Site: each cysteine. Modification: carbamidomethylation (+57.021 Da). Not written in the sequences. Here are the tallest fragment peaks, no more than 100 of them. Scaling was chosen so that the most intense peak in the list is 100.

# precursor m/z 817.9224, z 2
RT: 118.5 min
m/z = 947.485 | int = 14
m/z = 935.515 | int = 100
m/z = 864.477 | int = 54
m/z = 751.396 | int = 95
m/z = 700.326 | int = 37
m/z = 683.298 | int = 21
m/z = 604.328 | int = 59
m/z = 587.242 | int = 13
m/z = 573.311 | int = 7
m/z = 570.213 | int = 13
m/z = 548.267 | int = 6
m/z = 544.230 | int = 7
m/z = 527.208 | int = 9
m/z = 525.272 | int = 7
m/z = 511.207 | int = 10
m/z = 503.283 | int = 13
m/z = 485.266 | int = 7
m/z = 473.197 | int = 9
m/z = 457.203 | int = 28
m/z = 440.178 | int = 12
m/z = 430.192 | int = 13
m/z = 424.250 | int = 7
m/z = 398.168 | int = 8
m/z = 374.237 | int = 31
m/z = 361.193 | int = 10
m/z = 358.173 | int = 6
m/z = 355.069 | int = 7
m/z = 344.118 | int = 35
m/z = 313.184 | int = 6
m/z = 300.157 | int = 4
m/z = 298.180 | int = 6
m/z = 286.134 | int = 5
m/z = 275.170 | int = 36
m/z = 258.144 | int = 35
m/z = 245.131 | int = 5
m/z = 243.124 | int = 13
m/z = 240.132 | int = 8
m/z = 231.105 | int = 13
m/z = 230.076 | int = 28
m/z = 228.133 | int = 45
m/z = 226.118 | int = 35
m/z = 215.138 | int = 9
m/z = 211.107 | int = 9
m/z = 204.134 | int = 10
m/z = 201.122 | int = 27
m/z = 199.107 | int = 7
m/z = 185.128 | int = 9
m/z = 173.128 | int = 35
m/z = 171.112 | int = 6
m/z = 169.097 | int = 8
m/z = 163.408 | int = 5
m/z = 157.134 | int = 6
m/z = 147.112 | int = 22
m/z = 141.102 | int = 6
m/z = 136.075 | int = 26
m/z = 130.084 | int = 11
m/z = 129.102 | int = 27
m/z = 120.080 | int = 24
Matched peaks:
ion	m/z
y1 +K	147.11
y2 +Q	275.17
y3 +V	374.24
y4 +E	503.28
y5 +T	604.33
y6 +F	751.40
y7 +I	864.48
y8 +A	935.52
b3 +(carb)-SIN	358.17
b4 +D	473.20
b5 +N	587.24
b6 +I	700.33
y1-H2O	129.10
y1-NH3	130.08
y2-NH3	258.14
y4-H2O	485.27
y10-NH3(2+)	573.31
b2-H2O	226.12
b5-NH3	570.21
b6-NH3	683.30
int. IA-CO	157.13
int. IA	185.13
int. IN	228.13
int. ND	230.08
int. NDN	344.12
int. INDN	457.20
immonium F	120.08
Best hit: (carb)-SINDNIAIFTEVQK
Confidence in the match: strong
Modifications: carbamylation on the N-terminus; Calculated mass: 1633.8312 Da; Mass error: -0.6 ppm; Bond coverage: 11 of 13; Protein match: Cytoskeleton-associated protein 4 (CKAP4, Q07065); Measured neutral mass: 1633.830 Da

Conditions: Taxon: Homo sapiens. The protein sample was treated with trypsin for digestion. Spectrometer: Q Exactive.